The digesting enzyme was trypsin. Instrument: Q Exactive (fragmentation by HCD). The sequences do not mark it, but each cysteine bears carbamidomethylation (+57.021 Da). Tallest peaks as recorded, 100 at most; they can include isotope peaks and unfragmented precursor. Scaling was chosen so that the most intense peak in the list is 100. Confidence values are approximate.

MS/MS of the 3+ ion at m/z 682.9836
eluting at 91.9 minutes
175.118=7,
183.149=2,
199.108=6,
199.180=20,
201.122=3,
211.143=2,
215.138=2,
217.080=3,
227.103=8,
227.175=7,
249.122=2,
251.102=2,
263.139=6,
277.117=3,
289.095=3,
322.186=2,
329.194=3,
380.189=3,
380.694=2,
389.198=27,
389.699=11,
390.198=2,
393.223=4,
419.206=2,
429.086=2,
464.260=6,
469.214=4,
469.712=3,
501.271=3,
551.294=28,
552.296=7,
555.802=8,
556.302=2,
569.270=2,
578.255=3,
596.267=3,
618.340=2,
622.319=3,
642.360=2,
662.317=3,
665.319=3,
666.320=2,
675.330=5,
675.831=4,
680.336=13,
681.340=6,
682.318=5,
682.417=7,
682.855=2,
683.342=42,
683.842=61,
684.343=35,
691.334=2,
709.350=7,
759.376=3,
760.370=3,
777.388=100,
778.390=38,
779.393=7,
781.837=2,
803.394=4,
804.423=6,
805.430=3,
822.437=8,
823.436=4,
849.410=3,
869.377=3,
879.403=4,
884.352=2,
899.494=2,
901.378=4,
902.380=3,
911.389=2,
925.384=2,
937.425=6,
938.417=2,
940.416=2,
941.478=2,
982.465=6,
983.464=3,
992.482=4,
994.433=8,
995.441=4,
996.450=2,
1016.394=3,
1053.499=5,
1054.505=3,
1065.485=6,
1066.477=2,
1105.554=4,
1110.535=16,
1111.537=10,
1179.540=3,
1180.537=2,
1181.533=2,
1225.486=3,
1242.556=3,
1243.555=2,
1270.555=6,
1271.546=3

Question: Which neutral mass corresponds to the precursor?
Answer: Neutral mass = 3 × (m/z − 1.00728) = 2045.929 Da.

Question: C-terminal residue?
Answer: R, that is, arginine.

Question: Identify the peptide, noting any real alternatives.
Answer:
- LIEEHSLCAGCPESAAFR, near certain

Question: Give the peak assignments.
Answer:
* 175.118 = y1
* 199.108 = internal PE-CO
* 199.180 = a2
* 201.122 = internal SL
* 217.080 = internal ES
* 227.103 = internal PE
* 227.175 = b2
* 289.095 = internal CAG
* 322.186 = y2
* 380.189 = y7-H2O^2
* 380.694 = y7-H2O^2 isotope
* 389.198 = y7^2
* 389.699 = y7^2 isotope
* 390.198 = y7^2 2nd isotope
* 393.223 = y3
* 464.260 = y4
* 469.214 = y8^2
* 469.712 = y8^2 isotope
* 551.294 = y5
* 552.296 = y5 isotope
* 622.319 = b5
* 662.317 = y6-H2O
* 680.336 = y6
* 681.340 = y6 isotope
* 691.334 = b6-H2O
* 709.350 = b6
* 759.376 = y7-H2O
* 760.370 = y7-NH3
* 777.388 = y7
* 778.390 = y7 isotope
* 779.393 = y7 2nd isotope
* 781.837 = y14^2
* 804.423 = b7-H2O
* 805.430 = b7-H2O isotope
* 822.437 = b7
* 823.436 = b7 isotope
* 937.425 = y8
* 982.465 = b8
* 983.464 = b8 isotope
* 994.433 = y9
* 995.441 = y9 isotope
* 996.450 = y9 2nd isotope
* 1053.499 = b9
* 1054.505 = b9 isotope
* 1065.485 = y10
* 1110.535 = b10
* 1111.537 = b10 isotope
* 1242.556 = a11
* 1243.555 = a11 isotope
* 1270.555 = b11

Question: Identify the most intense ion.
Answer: It is y7 at m/z 777.388: the last 7 residues (PESAAFR), charge 1+.

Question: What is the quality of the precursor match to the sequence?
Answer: A theoretical m/z of 682.9839 puts the error at -0.5 ppm.

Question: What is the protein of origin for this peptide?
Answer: Ferredoxin oxidoreductase beta subunit (forB1, O67255), residues 45 to 62.